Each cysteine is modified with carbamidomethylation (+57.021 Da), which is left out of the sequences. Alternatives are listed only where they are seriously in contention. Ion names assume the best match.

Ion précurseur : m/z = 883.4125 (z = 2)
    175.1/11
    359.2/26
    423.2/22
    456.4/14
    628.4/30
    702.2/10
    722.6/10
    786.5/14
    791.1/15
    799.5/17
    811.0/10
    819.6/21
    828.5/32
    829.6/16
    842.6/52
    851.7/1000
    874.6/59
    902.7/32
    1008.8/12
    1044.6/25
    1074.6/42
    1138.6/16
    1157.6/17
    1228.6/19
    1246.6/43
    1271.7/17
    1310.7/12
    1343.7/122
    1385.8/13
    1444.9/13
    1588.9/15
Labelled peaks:
* 175.1 = y_1
* 423.2 = y_3
* 851.7 = y_7
* 456.4 = b_3
* 628.4 = b_5
* 828.5 = b_7
* 1044.6 = b_9
* 1157.6 = b_10
* 1228.6 = b_11
* 1343.7 = b_12
* 874.6 = precursor-H2O++
* 829.6 = b_7 iso1
Sequence: IWRGDAESELADTM[Oxidation]R
Match probability: 99%
Close rivals: none close
Precursor error: +0.2 ppm

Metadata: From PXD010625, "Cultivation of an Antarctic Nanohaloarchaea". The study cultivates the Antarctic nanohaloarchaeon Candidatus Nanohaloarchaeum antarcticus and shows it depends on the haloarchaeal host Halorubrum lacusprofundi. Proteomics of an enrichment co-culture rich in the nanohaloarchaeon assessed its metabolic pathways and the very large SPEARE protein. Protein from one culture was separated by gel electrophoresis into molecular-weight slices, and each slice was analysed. Sample conditions: run type: fraction series; organism: Candidatus Nanohaloarchaeum antarcticus with Halorubrum lacusprofundi (enrichment co-culture); material: cells (whole cell protein extract); extract: SDS-PAGE gel slice, in-gel trypsin digest; fraction: gel slice 95-175 kDa. Digestion was done with trypsin. MS/MS acquired on Orbitrap Fusion Lumos. Fragments were measured at unit resolution, so match them within 0.5 m/z.